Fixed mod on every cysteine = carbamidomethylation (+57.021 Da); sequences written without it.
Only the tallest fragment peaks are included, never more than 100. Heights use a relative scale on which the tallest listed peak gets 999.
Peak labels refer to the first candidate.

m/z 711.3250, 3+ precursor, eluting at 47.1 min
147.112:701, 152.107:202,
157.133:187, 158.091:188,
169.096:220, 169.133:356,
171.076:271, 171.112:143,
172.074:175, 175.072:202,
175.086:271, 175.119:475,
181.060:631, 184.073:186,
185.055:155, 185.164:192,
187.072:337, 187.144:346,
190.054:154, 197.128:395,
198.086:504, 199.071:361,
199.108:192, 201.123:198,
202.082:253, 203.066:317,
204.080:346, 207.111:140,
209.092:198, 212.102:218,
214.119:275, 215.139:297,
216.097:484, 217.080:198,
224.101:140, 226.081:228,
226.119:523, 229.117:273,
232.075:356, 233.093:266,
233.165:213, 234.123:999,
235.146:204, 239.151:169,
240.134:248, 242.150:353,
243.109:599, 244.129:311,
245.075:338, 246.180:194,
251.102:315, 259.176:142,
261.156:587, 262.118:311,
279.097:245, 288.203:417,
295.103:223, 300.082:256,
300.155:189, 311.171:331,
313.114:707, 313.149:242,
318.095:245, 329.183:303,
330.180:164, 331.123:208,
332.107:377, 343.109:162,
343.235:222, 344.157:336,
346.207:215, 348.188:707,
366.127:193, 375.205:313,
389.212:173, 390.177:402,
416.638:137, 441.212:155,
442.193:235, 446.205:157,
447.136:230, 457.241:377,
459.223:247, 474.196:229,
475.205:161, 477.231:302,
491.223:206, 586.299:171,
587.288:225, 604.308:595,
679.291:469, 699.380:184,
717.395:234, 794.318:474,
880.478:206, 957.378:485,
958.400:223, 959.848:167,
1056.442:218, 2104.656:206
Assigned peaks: 147.112 y1 +K | 261.156 y2 +N | 348.188 y3 +S | 477.231 y4 +E | 679.291 y6 +SD | 794.318 y7 +D | 957.378 y8 +Y | 1056.442 y9 +V | 215.139 b2 +LT | 329.183 b3 +N | 457.241 b4 +Q | 604.308 b5 +F | 717.395 b6 +L | 244.129 y2-NH3 | 330.180 y3-H2O | 459.223 y4-H2O | 197.128 b2-H2O | 311.171 b3-H2O | 586.299 b5-H2O | 587.288 b5-NH3 | 699.380 b6-H2O | 187.144 a2 | 300.082 internal DSD-H2O | 313.114 internal ESN-H2O | 318.095 internal DSD | 331.123 internal ESN | 332.107 internal SDE | 344.157 internal TNQ | 390.177 internal NQF | 447.136 internal DSDE | 491.223 internal TNQF
Ranking:
1. LTNQFLQCAVYDSDESNK, 99%
Modified residues: only the fixed ones
Calculated monoisotopic mass: 2130.9528 Da
Intensity explained: 38%
Backbone bonds with an ion: 13 of 17
Residues whose order the peaks leave open: L1-T2, Q7-A9, S13-D14

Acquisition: The proteins had been digested by trypsin. The technique used to fragment the peptides was HCD.